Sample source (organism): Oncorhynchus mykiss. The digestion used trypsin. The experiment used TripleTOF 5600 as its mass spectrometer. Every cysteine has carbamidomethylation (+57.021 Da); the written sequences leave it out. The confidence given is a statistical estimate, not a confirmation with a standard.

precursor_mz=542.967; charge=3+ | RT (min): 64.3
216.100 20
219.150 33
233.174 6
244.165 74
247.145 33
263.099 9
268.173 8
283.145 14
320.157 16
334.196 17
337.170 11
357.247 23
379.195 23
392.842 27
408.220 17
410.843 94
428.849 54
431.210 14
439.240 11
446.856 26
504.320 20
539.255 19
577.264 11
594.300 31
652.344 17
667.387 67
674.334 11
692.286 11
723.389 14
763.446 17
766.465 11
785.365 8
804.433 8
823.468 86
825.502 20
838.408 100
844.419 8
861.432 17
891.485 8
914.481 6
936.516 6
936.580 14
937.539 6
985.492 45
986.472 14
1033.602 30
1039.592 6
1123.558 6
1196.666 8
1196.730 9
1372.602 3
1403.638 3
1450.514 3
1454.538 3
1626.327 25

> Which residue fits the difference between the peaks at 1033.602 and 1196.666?
The gap equals 163.064 and corresponds to tyrosine (Y), which has a residue mass of 163.063.

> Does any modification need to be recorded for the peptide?
No, none to report.

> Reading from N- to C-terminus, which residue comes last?
That is lysine (K).

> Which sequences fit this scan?
NTSKYPLGVYFLPK
Estimated probability: 0.99

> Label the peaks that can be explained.
216.100 b2; 244.165 y2; 320.157 internal-GVY; 334.196 y5++; 337.170 b6-H2O++; 357.247 y3; 379.195 internal-SKY; 504.320 y4; 577.264 b5-NH3; 667.387 y5; 766.465 y6; 804.433 b7; 823.468 y7; 844.419 b8-NH3; 861.432 b8; 1033.602 y9; 1123.558 b10; 1196.666 y10

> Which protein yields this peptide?
adenosylhomocysteinase (LOC110527644, A0A8C7LPT5), residues 393 to 406.

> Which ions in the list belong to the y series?
y2, y3, y4, y5, y6, y7, y9 and y10.